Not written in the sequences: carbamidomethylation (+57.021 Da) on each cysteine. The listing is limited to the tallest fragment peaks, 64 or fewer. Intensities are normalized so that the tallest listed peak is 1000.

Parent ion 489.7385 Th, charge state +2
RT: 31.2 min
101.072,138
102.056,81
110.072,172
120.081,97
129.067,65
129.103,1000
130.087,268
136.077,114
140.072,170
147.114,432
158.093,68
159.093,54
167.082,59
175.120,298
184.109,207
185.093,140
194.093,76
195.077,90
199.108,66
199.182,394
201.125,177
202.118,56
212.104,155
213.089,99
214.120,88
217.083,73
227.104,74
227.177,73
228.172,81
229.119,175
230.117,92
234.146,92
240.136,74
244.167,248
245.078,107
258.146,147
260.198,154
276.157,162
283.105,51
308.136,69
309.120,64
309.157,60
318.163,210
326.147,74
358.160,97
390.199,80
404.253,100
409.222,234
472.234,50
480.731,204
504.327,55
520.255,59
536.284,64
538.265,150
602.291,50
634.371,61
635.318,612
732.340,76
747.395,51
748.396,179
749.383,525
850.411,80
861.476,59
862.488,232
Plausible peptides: {"QTNPESFR": "99%"}
Modifications: none
Molecular formula: C41H63N13O15
Monoisotopic mass: 977.4567 Da
Precursor error: +5.9 ppm
Cleavages seen: 6 of 7
Stretches of unproven order: S6-F7
Annotation: {"a1+": 101.072, "E immonium": 102.056, "F immonium": 120.081, "y1-NH3+": 158.093, "y1+": 175.120, "a2+": 202.118, "b2-H2O+": 212.104, "b2-NH3+": 213.089, "b2+": 230.117, "y5-H2O++": 309.157, "y5++": 318.163, "b3-H2O+": 326.147, "y3+": 409.222, "prec-H2O++": 480.731, "y4-H2O+": 520.255, "y4+": 538.265, "y5+": 635.318, "y6-NH3+": 732.340, "y7+": 850.411}

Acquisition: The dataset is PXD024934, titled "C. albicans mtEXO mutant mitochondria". The analysed material came from Candida albicans. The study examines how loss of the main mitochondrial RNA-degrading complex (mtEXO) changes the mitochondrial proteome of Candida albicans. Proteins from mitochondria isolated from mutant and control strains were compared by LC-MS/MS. Sample details: material: isolated mitochondria; extract: FASP trypsin digest. Protease for the digest: trypsin. Acquisition: HCD on LTQ Orbitrap Elite.